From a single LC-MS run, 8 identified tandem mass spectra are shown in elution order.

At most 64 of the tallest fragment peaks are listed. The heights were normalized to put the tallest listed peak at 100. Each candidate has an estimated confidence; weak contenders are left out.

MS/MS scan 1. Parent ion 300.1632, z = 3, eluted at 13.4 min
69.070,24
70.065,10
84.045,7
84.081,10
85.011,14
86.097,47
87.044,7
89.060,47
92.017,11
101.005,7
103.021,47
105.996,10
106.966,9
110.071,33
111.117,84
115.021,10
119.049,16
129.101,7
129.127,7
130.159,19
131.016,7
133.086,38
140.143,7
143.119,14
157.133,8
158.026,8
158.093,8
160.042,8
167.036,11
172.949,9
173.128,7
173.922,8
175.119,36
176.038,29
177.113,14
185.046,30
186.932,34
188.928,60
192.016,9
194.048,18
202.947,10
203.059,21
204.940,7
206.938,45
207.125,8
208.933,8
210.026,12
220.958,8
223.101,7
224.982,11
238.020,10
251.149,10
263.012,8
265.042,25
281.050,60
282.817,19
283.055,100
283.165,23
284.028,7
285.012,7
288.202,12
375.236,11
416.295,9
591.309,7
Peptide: GIHSESLR (90%)
Error: +1.0 ppm; Organism: Mus musculus
Assignments:
84.045 immonium E-H2O
86.097 immonium L/I
110.071 immonium H
143.119 a2
158.093 y1-NH3
175.119 y1
288.202 y2
375.236 y3
591.309 y5

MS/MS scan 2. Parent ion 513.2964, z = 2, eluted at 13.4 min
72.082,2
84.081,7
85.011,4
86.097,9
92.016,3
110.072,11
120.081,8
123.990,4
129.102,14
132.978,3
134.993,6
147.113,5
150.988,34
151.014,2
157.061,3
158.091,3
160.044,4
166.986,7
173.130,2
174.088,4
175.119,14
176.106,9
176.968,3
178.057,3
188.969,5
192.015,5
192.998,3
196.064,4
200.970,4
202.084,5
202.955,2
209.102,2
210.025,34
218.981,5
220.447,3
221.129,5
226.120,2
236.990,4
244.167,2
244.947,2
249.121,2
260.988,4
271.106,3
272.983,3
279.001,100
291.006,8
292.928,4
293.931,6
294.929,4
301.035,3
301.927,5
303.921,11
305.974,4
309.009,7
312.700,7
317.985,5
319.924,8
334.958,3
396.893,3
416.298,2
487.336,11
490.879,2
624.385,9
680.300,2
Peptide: NSSLHALKR (98%)
Error: +0.5 ppm; Organism: Mus musculus
Assignments:
84.081 immonium K-NH3
86.097 immonium L/I
110.072 immonium H
158.091 y1-NH3
174.088 a2
175.119 y1
202.084 b2
244.167 y4++
271.106 b3-H2O
312.700 y5++
416.298 y3
487.336 y4

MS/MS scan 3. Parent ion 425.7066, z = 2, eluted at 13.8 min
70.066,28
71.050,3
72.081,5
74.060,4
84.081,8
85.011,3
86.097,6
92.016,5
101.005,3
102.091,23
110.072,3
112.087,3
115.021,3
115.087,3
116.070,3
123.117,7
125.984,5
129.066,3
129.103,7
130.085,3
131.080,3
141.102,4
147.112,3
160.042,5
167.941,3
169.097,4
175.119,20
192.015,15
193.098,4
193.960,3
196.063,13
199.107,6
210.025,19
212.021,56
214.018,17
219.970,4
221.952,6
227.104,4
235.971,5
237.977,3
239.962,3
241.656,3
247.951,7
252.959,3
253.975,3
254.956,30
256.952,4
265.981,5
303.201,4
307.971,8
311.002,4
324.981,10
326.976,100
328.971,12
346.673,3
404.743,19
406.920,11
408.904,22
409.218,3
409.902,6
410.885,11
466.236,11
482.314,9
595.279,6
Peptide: GTPEGFSR (90%)
Error: +0.7 ppm; Organism: Mus musculus
Assignments:
70.066 immonium P
74.060 immonium T
112.087 immonium R-NH3
131.080 a2
175.119 y1
346.673 y6++
409.218 y3
466.236 y4
595.279 y5

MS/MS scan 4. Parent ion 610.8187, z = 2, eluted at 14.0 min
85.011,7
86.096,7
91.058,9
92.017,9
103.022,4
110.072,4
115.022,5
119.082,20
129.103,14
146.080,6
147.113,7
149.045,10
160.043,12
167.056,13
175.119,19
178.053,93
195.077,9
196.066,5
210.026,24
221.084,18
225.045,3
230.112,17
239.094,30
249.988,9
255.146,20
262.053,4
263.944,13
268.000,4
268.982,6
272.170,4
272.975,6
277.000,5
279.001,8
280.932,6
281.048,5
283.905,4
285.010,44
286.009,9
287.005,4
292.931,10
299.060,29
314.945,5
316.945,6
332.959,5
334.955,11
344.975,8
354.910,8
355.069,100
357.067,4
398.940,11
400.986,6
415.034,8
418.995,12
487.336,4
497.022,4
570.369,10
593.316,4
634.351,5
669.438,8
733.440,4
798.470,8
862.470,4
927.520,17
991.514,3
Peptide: TQEEVM[+15.9949]ALKR (90%)
Error: -0.2 ppm; Organism: Mus musculus
Assignments:
86.096 immonium L/I
175.119 y1
230.112 b2
487.336 y4
570.369 y5-CH4SO
669.438 y6-CH4SO
733.440 y6
862.470 y7
927.520 y8-CH4SO
991.514 y8

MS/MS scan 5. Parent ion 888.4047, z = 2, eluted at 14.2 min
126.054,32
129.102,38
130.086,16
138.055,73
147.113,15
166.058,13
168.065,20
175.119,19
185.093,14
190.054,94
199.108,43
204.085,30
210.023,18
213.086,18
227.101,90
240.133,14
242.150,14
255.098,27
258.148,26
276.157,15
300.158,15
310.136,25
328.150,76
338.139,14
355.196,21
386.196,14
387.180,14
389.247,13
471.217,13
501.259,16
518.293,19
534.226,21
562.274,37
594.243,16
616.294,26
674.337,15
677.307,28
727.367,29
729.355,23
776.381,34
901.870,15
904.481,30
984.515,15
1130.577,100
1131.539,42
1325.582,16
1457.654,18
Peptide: [+42.0106]-M[+15.9949]EPETPEKVDSAQEK (99%)
Error: +1.0 ppm; Organism: Mus musculus
Assignments:
129.102 y1-H2O
130.086 y1-NH3
147.113 y1
190.054 b1
255.098 b2-CH4SO
258.148 y2-H2O
276.157 y2
328.150 int PET
355.196 int PEK
386.196 y3-H2O
387.180 y3-NH3
562.274 y5
677.307 y6
729.355 y13++
776.381 y7
904.481 y8
1130.577 y10

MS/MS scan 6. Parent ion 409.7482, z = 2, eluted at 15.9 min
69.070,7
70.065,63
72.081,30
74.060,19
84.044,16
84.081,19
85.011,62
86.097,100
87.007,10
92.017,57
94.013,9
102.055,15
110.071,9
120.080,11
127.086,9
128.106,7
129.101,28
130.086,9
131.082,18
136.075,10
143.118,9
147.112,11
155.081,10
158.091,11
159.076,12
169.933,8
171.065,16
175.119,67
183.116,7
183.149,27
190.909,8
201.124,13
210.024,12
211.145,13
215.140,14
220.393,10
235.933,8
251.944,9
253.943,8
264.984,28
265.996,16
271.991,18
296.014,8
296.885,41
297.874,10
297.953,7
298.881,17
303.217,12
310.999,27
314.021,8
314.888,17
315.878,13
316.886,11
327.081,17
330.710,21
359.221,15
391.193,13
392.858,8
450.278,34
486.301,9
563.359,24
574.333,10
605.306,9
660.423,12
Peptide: TGPLFKR (99%)
Error: +1.0 ppm; Organism: Mus musculus
Assignments:
70.065 immonium P
74.060 a1
84.081 immonium K-NH3
86.097 immonium L/I
120.080 immonium F
131.082 a2
158.091 y1-NH3
159.076 b2
175.119 y1
303.217 y2
330.710 y5++
359.221 y6++
450.278 y3
486.301 int PLFK
563.359 y4
660.423 y5

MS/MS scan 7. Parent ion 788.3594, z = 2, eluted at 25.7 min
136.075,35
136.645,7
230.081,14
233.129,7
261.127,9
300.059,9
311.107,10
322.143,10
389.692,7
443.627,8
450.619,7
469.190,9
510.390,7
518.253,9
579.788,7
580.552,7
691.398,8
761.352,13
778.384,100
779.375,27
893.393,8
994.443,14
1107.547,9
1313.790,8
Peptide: SAYM[+15.9949]LTDPYGSQAR (90%)
Error: +0.5 ppm; Organism: Mus musculus
Assignments:
136.075 immonium Y
261.127 int M[+15.9949]L
311.107 int YM[+15.9949]
322.143 b3
389.692 y7++
761.352 y7-NH3
778.384 y7
994.443 y9
1107.547 y10

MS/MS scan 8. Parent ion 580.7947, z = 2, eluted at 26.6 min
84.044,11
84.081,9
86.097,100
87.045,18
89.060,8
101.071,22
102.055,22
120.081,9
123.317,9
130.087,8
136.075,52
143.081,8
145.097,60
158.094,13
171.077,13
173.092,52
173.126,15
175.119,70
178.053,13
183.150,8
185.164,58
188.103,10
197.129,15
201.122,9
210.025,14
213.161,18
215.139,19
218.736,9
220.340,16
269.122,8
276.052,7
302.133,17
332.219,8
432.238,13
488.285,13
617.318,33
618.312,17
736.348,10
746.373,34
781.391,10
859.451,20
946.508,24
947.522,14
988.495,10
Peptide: TAELEEALER (99%)
Error: +2.4 ppm; Organism: Mus musculus
Assignments:
84.044 immonium E-H2O
86.097 immonium L/I
102.055 immonium E
145.097 a2
158.094 y1-NH3
173.092 b2
175.119 y1
302.133 b3
488.285 y4
617.318 y5
746.373 y6
859.451 y7
988.495 y8

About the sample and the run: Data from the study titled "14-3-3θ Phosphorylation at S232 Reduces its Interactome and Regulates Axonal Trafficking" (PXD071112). Taxonomy: Mus musculus. The sample: material: cerebral cortex; genotype: Cre control; sex: male; time: 3 months of age; extract: anti-14-3-3θ immunoprecipitation. Cleavage enzyme: trypsin. These are HCD spectra acquired on LTQ Orbitrap Velos.